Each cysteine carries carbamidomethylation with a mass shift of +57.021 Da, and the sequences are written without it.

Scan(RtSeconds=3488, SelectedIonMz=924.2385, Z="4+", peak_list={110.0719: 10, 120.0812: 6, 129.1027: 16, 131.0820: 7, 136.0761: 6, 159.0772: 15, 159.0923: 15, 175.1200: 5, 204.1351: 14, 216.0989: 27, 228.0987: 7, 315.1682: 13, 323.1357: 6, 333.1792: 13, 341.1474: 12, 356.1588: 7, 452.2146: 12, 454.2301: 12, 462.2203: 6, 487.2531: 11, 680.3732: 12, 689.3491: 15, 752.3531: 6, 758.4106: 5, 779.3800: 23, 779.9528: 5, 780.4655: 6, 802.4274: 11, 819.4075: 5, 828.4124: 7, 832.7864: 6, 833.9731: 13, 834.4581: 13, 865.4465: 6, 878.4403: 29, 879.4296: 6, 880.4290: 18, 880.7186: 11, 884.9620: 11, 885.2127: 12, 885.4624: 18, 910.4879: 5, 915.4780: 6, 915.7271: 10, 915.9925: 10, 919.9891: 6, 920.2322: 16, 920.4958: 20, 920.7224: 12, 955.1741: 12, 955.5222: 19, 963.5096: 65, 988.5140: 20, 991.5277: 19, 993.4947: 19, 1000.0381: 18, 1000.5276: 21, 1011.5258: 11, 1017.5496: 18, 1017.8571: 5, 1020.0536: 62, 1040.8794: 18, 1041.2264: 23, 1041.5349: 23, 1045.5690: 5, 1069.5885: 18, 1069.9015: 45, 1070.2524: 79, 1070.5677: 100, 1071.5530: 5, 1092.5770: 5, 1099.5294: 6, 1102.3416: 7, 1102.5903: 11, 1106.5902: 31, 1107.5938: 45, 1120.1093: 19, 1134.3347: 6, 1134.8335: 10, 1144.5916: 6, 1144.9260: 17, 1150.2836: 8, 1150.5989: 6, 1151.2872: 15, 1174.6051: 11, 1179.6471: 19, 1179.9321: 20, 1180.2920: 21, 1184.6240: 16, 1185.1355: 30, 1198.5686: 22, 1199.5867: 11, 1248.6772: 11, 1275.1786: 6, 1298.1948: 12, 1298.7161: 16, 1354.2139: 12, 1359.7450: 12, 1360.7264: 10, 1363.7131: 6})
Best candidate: GTSQLSAWHMVKETVLGSDRPGVVGIWLNLEEGK
Confidence: very high
Modified residues: none; Molecular formula: C164H261N45O50S; Share of listed intensity explained: 43%; Protein: E3 ubiquitin-protein ligase RNF135 (RNF135, Q8IUD6); Residues: 353-386; Measured neutral mass: 3692.925 Da; Order not shown by the fragments: G1-T2, A7-W8, G17-D19, R20-I26, N29-L30, G33-K34
Fragment assignments: 963.5096: y18^2, 1020.0536: y19^2, 1069.9015: y29^3, 1107.5938: y30^3, 1185.1355: y22^2 M+1, 1198.5686: b11, 988.5140: y8, 1120.1093: y21^2, 1069.5885: y20^2, 885.4624: b16^2 M+1, 1040.8794: y28^3, 920.2322: parent-NH3^4 M+1, 1184.6240: y22^2, 129.1027: y1-H2O, 159.0923: imm W, 689.3491: y6, 159.0772: b2, 204.1351: y2, 315.1682: y3-H2O, 833.9731: y15^2, 333.1792: y3, 955.1741: y26^3, 1298.1948: y24^2, 680.3732: y19^3, 1011.5258: y19-NH3^2, 1248.6772: y23^2, 802.4274: y7, 487.2531: b5, 884.9620: b16^2, 110.0719: imm H, 1150.2836: y31^3, 131.0820: a2, 356.1588: b4-H2O, 228.0987: b3-H2O, 828.4124: b15^2, 832.7864: y23^3, 919.9891: parent-NH3^4, 462.2203: y4, 1363.7131: y25^2, 819.4075: b15-H2O^2

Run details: Origin (species): Homo sapiens. Protease for the digest: trypsin. Spectra were acquired by HCD fragmentation.